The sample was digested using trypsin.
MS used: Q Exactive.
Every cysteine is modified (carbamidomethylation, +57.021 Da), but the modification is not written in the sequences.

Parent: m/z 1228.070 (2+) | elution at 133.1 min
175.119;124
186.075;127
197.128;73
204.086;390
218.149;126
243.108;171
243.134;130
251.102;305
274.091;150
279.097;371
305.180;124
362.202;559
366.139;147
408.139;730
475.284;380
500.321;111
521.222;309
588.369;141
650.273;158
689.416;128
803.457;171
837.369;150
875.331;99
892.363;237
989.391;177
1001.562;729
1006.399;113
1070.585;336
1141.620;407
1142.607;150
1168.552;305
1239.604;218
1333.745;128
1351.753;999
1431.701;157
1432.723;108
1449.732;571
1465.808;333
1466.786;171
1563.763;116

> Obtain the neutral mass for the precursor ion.
2454.125 Da, calculated as (m/z − 1.00728) × 2.

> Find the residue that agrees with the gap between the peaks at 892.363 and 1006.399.
The gap equals 114.036 and corresponds to asparagine (N), which has a residue mass of 114.043.

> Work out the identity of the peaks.
218.15: y2, 305.18: y3, 362.20: y4, 475.28: y5, 588.37: y6, 689.42: y7, 803.46: y8, 1001.56: y10, 1168.55: y11, 1239.60: y12, 1449.73: y14, 1563.76: y15, 279.10: b2, 408.14: b3, 521.22: b4, 892.36: b7, 1006.40: b8, 1070.59: y11-H3PO4, 1141.62: y12-H3PO4, 1351.75: y14-H3PO4, 1431.70: y14-H2O, 1465.81: y15-H3PO4, 875.33: b7-NH3, 989.39: b8-NH3, 251.10: a2, 243.11: NQ internal, 243.13: EI internal

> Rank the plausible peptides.
- DYEIENQNPLAS[+79.9663]PTNTLLGSAK: 0.99

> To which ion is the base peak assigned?
m/z 1351.753, ion y14-H3PO4, the last 14 residues (PLASPTNTLLGSAK), charge 1+ after loss of phosphoric acid.

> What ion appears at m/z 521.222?
The m/z 521.222 peak is b4, meaning the first 4 residues (DYEI), charge 1+.

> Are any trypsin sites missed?
No.

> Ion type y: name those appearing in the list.
y2, y3, y4, y5, y6, y7, y8, y10, y11, y12, y14 and y15.